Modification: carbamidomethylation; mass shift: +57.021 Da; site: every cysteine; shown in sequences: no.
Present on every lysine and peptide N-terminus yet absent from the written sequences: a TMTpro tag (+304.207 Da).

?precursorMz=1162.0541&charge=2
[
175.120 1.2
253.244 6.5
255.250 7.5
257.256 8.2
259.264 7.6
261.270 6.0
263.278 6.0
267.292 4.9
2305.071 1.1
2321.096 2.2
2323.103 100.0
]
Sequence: EDGVFNITMDNTCSLFR (prob. 60%)
Ions assigned: precursor 2323.10, y1 175.12

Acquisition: Taxonomy: Cricetulus griseus. The protein sample was treated with trypsin for digestion. Which instrument? timsTOF Pro.